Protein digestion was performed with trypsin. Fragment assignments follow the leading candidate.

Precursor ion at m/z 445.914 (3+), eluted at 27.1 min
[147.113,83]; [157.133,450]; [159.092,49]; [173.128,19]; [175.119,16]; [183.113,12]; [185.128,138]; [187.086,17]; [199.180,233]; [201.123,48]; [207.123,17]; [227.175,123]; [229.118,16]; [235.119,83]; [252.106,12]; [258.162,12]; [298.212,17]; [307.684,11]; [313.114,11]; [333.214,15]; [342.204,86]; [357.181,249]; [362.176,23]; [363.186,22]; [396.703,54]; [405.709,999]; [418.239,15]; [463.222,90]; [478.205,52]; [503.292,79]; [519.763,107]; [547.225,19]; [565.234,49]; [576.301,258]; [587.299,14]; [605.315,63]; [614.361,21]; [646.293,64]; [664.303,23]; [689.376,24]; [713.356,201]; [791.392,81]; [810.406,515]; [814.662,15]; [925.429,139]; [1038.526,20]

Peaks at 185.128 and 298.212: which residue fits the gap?
Measured gap 113.084 versus residue mass 113.084: a match to leucine or isoleucine (L/I).

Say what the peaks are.
mz,ion
147.113,y1 +K
333.214,y3 +SV
576.301,y5 +NE
713.356,y6 +H
357.181,y6++
810.406,y7 +P
405.709,y7++
925.429,y8 +D
463.222,y8++
1038.526,y9 +L
519.763,y9++
185.128,b2 +AL
298.212,b3 +L
396.703,y7-H2O++
157.133,a2
199.180,internal LL-CO
201.123,internal LD-CO
207.123,internal PH-CO
227.175,internal LL
229.118,internal LD
235.119,internal PH
342.204,internal LLD
478.205,internal PHNE
565.234,internal PHNES
664.303,internal PHNESV

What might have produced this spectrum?
ALLLDPHNESVK
Assignment confidence: very strong, 99%